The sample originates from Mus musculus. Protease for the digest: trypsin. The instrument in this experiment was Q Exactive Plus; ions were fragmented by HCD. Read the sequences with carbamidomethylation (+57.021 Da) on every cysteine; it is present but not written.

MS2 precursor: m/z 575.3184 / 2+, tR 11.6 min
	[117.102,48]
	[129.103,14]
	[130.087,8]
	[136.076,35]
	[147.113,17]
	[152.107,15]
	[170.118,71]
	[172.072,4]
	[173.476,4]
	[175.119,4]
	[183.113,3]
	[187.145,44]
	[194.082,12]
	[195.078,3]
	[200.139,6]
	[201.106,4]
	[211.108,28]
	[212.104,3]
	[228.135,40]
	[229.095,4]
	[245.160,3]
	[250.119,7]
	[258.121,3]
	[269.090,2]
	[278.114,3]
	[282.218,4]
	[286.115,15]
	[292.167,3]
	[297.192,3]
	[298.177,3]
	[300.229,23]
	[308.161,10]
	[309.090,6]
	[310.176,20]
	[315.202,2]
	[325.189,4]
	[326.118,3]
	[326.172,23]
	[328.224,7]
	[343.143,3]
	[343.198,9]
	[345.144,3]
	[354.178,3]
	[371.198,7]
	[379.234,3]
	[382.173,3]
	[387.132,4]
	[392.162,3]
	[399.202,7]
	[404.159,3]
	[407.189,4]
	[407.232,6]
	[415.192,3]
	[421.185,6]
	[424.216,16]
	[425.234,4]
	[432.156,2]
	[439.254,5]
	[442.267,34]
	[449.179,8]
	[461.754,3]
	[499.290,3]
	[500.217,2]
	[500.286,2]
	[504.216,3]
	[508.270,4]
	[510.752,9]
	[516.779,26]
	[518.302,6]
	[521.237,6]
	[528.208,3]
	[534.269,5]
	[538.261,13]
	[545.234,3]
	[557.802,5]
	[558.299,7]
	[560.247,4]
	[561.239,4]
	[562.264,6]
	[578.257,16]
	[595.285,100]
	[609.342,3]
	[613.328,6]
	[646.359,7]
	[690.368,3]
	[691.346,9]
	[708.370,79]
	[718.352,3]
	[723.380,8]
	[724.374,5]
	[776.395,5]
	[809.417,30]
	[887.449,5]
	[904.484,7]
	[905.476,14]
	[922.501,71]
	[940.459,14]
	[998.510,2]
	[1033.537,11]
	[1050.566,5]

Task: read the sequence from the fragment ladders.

The neutral mass is 1148.622 Da for the 2+ precursor at m/z 575.3184.

The y ladder begins at 19.018 (water plus a proton) and is read from the C-terminus:
y1 147.113: +128.095 = K
y2 310.176: +163.063 = Y
y3 424.216: +114.040 = N
y4 538.261: +114.045 = N
y5 595.285: +57.024 = G
y6 708.370: +113.085 = L/I
y 922.501: +214.131 = maybe L/I + T; order not shown
y 1050.566: +128.065 = Q
Step from the final y ion to the whole peptide (MH+): 99.06 = V

Starting from a proton (1.007), the b series reads from the N-terminus:
b2 228.135: +227.128 = maybe A + R, or L/I + N, or Q + V; order not shown
b 442.267: +214.132 = maybe L/I + T; order not shown

Partial sequence: VQ(214.132 Da)LGNNYK. L stands for leucine or isoleucine, which have the same mass.

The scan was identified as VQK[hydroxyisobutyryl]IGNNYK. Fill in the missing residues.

214.132 Da is K[hydroxyisobutyryl], whose residues add up to 214.132.
Whole peptide: calculated 1148.619 Da, measured 1148.622.

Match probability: 90%
Fragment ions: y1-H2O at 129.10, y1-NH3 at 130.09, imm. Y at 136.08, y1 at 147.11, GN internal at 172.07, a2 at 200.14, b2-NH3 at 211.11, b2 at 228.14, NN internal at 229.10, NY-CO internal at 250.12, NY internal at 278.11, GNN internal at 286.12, y2-H2O at 292.17, b5-NH3^2 at 298.18, K[hydroxyisobutyryl]I-CO internal at 300.23, y2 at 310.18, QK[hydroxyisobutyryl]-CO internal at 315.20, K[hydroxyisobutyryl]I internal at 328.22, QK[hydroxyisobutyryl] internal at 343.20, IGNN internal at 399.20, y3-NH3 at 407.19, y3 at 424.22, b3 at 442.27, GNNY internal at 449.18, y7^2 at 461.75, K[hydroxyisobutyryl]IGN internal at 499.29, y4-NH3 at 521.24, y4 at 538.26, y5-NH3 at 578.26, y5 at 595.29, y6-NH3 at 691.35, y6 at 708.37, y7-NH3 at 905.48, y7 at 922.50, y8-NH3 at 1033.54, y8 at 1050.57